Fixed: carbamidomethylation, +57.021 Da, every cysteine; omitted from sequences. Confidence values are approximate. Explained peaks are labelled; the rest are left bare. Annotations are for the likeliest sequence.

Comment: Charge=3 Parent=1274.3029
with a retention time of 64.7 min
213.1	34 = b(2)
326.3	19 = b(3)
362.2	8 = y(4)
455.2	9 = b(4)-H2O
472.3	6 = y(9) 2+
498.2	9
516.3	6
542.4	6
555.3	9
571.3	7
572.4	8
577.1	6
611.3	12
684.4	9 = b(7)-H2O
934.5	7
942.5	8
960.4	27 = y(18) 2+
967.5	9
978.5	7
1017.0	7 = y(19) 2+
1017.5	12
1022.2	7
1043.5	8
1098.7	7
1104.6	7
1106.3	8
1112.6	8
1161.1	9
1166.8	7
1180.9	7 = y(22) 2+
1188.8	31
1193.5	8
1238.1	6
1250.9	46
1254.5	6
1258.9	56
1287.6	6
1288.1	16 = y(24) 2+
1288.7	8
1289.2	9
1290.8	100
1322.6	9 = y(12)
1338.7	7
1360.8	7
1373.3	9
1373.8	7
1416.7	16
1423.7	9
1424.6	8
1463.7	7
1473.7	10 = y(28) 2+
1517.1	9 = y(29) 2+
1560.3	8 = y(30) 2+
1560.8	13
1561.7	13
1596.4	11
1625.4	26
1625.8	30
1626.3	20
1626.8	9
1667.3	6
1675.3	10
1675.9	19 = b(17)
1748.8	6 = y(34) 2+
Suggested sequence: VLIFGTASSNSAVTLDVINPDGDLVHEIESYSDASGK [probable, 90%]
Mods: none | Molecular formula: C166H262N42O61 | Theoretical neutral mass: 3819.8691 Da | Precursor error: +4.7 ppm | Explained intensity: 24% | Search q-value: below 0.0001 | Taxon: Nitrosopumilus maritimus | Observed mass: 3819.887 Da | Order not shown by the fragments: V1-L2, F4-A7, N10-V13, T14-L15, D16-V17, P20-V25, H26-I28, E29-D33, A34-K37

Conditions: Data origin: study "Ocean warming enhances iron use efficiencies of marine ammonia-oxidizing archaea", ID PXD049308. The sample analysed here came from Nitrosopumilus maritimus SCM1. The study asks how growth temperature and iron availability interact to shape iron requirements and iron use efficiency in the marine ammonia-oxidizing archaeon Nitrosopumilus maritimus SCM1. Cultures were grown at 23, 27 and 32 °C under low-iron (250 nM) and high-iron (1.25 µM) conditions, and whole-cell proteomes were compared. The sample: strain: SCM1; material: whole cells; medium: trace metal clean medium with 1 mM ammonia. The peptides come from proteins digested with trypsin. Instrument = Orbitrap Fusion. MS2 resolution: low (0.5 m/z tolerance).